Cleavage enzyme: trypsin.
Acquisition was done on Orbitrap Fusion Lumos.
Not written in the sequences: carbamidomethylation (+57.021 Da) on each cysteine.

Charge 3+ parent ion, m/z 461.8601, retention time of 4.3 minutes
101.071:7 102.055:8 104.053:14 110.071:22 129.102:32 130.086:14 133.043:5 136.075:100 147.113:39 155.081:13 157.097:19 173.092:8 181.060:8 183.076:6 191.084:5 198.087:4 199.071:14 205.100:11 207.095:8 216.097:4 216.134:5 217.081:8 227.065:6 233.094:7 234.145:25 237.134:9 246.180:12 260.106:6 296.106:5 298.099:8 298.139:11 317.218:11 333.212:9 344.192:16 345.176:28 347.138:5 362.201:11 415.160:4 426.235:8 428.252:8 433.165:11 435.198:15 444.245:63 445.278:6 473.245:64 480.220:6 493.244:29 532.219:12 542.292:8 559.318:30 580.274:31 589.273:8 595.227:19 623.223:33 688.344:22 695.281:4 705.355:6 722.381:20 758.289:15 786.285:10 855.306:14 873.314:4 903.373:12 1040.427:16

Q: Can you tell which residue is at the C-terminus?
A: That is lysine (K).

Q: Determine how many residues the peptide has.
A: A total of 11 residues.

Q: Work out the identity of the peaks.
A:
y1 +K	147.113
y2 +S	234.145
y3 +Q	362.201
y4 +M	493.244
y5 +S	580.274
y7 +CY	903.373
y8 +H	1040.427
y1-H2O	129.102
y1-NH3	130.086
y2-H2O	216.134
y3-H2O	344.192
y3-NH3	345.176
y3-NH3²⁺	173.092
b2-H2O	227.065
b5-H2O	623.223
b6-H2O	786.285
b7-H2O	873.314
a1	102.055
a2	217.081
internal QS-H2O	198.087
internal QS	216.097
internal VH	237.134
internal MQ	260.106
internal HC	298.099
internal SMQ	347.138
imm(Q)	101.071
imm(M)	104.053
imm(H)	110.071
imm(C(cam))	133.043
imm(Y)	136.075

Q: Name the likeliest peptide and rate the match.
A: EDVHCYSMQSK 99%

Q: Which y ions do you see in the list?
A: y1, y2, y3, y4, y5, y7 and y8.

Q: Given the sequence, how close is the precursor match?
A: With a calculated m/z of 461.8604, the error comes to -0.7 ppm.

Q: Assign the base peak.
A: The signal at m/z 136.075 is annotated imm(Y): the immonium ion of tyrosine.